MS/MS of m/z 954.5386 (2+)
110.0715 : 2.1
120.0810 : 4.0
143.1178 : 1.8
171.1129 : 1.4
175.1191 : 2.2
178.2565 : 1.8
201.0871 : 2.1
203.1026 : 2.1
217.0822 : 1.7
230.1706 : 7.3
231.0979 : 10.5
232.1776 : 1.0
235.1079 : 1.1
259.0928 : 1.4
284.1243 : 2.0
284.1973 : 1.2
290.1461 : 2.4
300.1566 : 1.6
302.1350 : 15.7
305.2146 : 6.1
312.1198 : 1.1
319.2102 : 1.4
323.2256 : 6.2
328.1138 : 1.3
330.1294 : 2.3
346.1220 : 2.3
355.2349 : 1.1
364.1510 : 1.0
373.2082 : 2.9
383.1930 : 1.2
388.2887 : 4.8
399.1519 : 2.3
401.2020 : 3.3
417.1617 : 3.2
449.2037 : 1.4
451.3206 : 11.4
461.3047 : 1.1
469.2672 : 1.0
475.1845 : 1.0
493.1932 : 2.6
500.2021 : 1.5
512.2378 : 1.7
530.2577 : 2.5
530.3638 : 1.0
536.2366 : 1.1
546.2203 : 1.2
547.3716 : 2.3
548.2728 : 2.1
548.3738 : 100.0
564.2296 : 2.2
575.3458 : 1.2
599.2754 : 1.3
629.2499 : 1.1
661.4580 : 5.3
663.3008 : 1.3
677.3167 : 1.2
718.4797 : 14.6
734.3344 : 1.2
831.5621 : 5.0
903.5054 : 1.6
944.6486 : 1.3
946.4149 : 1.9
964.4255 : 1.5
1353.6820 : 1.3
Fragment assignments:
548.3738 → y2
302.1350 → b3
718.4797 → y4
451.3206 → y1
231.0979 → b2
305.2146 → whole tag
661.4580 → y3
831.5621 → y5
120.0810 → F immonium
401.2020 → b4
417.1617 → int(SEEA)
373.2082 → a4
493.1932 → int(FSEE)
530.2577 → b5-H2O
346.1220 → int(SEE)
330.1294 → int(EEA)
201.0871 → int(EA)
548.2728 → b5
203.1026 → a2
284.1243 → b3-H2O
946.4149 → b9-H2O
143.1178 → int(AV-CO)
217.0822 → int(SE)
300.1566 → int(EAV)
964.4255 → b9
171.1129 → int(AV)
259.0928 → int(EE)
944.6486 → y6
328.1138 → int(SEE-H2O)
383.1930 → b4-H2O
284.1973 → int(LIG)
312.1198 → int(EEA-H2O)
355.2349 → int(ALIG)
235.1079 → int(FS)
364.1510 → int(FSE)
530.3638 → y2-H2O
Suggested sequence: TEAVFSEEALIGIPK(tmtpro)
Chance of being right: 99%
Mods: a TMTpro tag on K15
Mass error: +2.6 ppm
Explained intensity: 80%
Backbone bonds with an ion: 10 of 14
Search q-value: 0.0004
Protein's organism: Mus musculus
Residues whose order the peaks leave open: T1-E2, S6-A9

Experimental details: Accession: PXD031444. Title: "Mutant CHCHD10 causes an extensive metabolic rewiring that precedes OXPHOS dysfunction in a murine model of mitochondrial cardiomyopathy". The sample originates from Mus musculus. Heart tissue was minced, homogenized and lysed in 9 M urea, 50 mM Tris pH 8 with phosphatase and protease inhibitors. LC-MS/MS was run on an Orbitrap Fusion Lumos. Recorded for this sample: material: heart. The proteins had been digested by trypsin. Fragmentation: HCD; instrument: Orbitrap Fusion Lumos.